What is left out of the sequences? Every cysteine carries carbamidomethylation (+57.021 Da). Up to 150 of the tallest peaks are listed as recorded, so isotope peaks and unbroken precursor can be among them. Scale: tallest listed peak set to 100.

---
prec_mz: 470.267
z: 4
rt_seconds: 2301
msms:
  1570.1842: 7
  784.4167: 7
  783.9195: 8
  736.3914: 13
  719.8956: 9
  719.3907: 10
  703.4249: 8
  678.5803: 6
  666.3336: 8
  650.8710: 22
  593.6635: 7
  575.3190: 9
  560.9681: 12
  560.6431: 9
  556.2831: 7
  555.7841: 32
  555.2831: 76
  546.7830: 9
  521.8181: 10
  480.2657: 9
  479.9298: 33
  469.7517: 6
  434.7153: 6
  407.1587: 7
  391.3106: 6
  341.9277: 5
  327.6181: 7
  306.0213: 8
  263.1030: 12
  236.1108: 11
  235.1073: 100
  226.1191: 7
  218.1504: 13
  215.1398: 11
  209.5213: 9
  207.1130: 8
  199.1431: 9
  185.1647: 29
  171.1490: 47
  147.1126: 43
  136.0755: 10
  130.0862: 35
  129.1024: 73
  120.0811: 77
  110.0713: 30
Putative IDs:
1) VVLEHEEVRAGAVSALAK: 90%
Theoretical neutral mass: 1877.0371 Da | Matched intensity: 42% | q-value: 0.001 | Protein: Coatomer subunit gamma-1 (COPG1, Q9Y678) | Location: 480-497 | Observed mass: 1877.039 Da | Stretches of unproven order: V8-L16
Assignments:
ion	m/z
y1	147.1126
y2	218.1504
y11^2+	521.8181
y13^2+	650.8710
y14^2+	719.3907
y14^3+	479.9298
y15^2+	783.9195
y16^3+	560.6431
y17^3+	593.6635
b2	199.1431
y1-H2O	129.1024
y1-NH3	130.0862
a2	171.1490
imm(H)	110.0713
y14^3+ iso1	480.2657
y14^2+ iso1	719.8956
y15^2+ iso1	784.4167

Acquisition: The biological material was derived from Homo sapiens. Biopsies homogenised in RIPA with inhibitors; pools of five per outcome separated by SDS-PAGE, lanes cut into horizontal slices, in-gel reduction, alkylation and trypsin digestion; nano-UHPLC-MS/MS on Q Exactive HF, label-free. Experimental condition: run type: fraction series; material: kidney cortex biopsy, pooled; fraction: gel slice 08. For digestion, trypsin was used. Spectrometer: Q Exactive HF.